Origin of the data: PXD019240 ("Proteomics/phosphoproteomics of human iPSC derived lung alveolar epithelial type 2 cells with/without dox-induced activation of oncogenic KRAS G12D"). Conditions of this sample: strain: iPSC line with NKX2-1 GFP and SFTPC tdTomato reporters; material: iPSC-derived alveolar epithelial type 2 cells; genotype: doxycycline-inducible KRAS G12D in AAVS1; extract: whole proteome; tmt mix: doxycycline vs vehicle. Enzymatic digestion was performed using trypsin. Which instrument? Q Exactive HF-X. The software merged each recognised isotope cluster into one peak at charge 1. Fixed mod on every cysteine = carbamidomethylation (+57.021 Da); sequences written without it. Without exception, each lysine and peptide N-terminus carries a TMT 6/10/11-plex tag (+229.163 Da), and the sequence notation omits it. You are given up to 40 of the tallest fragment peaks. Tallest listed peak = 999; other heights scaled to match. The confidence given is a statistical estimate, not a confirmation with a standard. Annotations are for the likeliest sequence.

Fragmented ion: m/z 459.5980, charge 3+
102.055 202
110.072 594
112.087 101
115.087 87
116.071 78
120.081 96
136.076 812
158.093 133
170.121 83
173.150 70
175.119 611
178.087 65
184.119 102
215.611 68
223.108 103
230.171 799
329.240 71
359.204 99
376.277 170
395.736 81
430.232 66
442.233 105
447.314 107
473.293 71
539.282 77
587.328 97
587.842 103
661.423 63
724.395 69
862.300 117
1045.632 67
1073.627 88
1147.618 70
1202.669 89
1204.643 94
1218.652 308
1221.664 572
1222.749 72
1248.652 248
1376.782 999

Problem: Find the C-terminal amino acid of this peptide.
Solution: Arginine, symbol R.

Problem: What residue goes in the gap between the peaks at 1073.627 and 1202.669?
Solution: For a gap of 129.042, the match is glutamate (E), with residue mass 129.043.

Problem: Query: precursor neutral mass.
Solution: Result 1375.772 Da; calc: (m/z − 1.00728) × 3.

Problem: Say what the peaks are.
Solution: [(1376.782, "precursor"), (230.171, "tag ion"), (175.119, "y1"), (102.055, "E immonium"), (158.093, "y1-NH3"), (112.087, "R-NH3 immonium"), (587.328, "b3"), (1202.669, "b6"), (1073.627, "b5"), (395.736, "y4++"), (329.240, "b1"), (1045.632, "a5"), (661.423, "y3")]

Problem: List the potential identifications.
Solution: VEEEKER
Reliability: confident

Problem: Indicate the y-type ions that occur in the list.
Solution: y1, y3 and y4.

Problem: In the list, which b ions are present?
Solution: b1, b3, b5 and b6.